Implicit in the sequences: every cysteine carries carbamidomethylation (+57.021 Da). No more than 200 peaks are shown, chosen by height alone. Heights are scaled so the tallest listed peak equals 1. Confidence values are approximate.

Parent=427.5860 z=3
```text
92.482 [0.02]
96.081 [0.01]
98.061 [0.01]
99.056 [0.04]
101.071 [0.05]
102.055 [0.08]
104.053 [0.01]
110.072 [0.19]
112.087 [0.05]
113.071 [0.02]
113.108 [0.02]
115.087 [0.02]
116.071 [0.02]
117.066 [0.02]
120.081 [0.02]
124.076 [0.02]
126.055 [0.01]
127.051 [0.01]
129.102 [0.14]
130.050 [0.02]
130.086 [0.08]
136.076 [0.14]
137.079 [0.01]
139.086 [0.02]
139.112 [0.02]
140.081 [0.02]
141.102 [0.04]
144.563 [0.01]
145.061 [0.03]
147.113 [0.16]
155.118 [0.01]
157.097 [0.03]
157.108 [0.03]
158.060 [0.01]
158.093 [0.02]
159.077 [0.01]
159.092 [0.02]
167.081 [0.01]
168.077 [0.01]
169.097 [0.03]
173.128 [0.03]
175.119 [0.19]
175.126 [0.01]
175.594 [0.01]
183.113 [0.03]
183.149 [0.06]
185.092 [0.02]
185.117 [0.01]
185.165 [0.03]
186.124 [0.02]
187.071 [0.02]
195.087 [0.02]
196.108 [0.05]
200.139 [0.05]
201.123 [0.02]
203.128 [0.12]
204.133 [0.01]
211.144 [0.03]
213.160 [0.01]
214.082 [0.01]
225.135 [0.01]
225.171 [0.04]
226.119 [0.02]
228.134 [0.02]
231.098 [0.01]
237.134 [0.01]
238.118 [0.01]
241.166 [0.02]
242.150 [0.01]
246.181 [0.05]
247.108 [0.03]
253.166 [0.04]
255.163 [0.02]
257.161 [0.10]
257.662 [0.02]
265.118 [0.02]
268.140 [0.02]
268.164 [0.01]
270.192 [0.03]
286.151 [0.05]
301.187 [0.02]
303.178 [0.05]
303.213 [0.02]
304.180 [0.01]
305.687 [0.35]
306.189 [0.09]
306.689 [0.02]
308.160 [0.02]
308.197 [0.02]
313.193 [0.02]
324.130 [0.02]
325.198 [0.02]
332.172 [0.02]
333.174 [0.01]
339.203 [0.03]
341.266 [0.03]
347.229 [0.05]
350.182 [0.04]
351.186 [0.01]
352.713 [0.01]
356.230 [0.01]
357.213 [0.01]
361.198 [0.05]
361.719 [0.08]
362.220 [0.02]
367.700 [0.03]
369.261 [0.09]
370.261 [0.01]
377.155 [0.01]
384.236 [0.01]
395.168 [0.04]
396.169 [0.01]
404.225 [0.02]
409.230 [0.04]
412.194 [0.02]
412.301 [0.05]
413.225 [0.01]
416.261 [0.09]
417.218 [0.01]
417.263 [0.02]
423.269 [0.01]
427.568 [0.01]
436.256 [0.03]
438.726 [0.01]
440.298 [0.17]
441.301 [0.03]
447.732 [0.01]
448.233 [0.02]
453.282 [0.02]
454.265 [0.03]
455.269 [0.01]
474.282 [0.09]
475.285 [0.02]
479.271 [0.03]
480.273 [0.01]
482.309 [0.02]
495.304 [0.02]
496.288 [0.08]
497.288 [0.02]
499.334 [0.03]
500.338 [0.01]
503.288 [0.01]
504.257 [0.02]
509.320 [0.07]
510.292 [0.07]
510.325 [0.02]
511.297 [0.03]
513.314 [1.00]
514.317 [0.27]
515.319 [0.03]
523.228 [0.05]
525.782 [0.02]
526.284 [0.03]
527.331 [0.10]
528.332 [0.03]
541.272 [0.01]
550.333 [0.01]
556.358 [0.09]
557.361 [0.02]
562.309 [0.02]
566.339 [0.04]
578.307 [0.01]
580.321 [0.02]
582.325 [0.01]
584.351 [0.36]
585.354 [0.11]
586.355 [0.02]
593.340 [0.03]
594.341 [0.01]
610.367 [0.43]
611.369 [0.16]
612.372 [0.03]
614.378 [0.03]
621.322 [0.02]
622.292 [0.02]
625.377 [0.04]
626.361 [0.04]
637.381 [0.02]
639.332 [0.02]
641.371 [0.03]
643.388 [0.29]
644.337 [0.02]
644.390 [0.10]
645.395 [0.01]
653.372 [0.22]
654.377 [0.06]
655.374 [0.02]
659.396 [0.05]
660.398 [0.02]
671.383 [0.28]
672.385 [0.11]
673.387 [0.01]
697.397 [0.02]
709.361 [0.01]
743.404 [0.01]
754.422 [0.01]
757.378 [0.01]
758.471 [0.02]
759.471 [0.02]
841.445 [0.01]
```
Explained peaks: 175.119 y1 +R, 303.178 y2 +Q, 416.261 y3 +I, 513.314 y4 +P, 257.161 y4++, 610.367 y5 +P, 305.687 y5++, 697.397 y6 +S, 754.422 y7 +G, 841.445 y8 +S, 270.192 b2 +RL, 369.261 b3 +V, 440.298 b4 +A, 527.331 b5 +S, 584.351 b6 +G, 671.383 b7 +S, 157.108 y1-H2O, 158.093 y1-NH3, 286.151 y2-NH3, 495.304 y4-H2O, 496.288 y4-NH3, 593.340 y5-NH3, 448.233 y9-NH3++, 253.166 b2-NH3, 423.269 b4-NH3, 509.320 b5-H2O, 255.163 b5-H2O++, 566.339 b6-H2O, 653.372 b7-H2O, 341.266 a3, 412.301 a4, 499.334 a5, 556.358 a6, 643.388 a7, 117.066 int SG-CO, 127.051 int SG-H2O, 145.061 int SG, 157.097 int SP-CO, 159.077 int AS, 167.081 int SP-H2O, 183.149 int PI-CO, 185.092 int SP, 185.165 int LV-CO, 211.144 int PI, 213.160 int LV, 242.150 int IQ, 308.197 int PPI, 339.203 int PIQ, 436.256 int PPIQ, 101.071 Q immonium, 112.087 R-NH3 immonium, 257.662 y4++ 13C, 304.180 y2 13C, 306.189 y5++ 13C, 306.689 y5++ 13C2, 370.261 b3 13C, 417.263 y3 13C, 441.301 b4 13C, 497.288 y4-NH3 13C, 500.338 a5 13C, 510.325 b5-H2O 13C, 514.317 y4 13C, 515.319 y4 13C2, 528.332 b5 13C, 557.361 a6 13C, 585.354 b6 13C, 586.355 b6 13C2, 594.341 y5-NH3 13C, 611.369 y5 13C, 612.372 y5 13C2, 644.390 a7 13C, 645.395 a7 13C2, 654.377 b7-H2O 13C, 655.374 b7-H2O 13C2, 672.385 b7 13C, 673.387 b7 13C2
What it could be:
* RLVASGSPPIQR (99%)
Modified residues: none
Molecular formula: C55H97N19O16
Matched intensity: 63%
Backbone bonds with an ion: 10 of 11
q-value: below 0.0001
Protein's organism: Dicentrarchus labrax
Measured neutral mass: 1279.736 Da
Residues whose order the peaks leave open: R1-L2
Probable second peptide in the scan: NLRPGTEYTVK (3+), giving 147.113 y1, 228.134 b2, 246.181 y2, 347.229 y3, 384.236 b3, 510.292 y4, 639.332 y5

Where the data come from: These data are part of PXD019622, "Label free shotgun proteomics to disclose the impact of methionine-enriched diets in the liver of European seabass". The sample derives from Dicentrarchus labrax. Sample details: material: liver; time: 85 days of feeding. The peptides result from digestion with trypsin. Instrument = Q Exactive.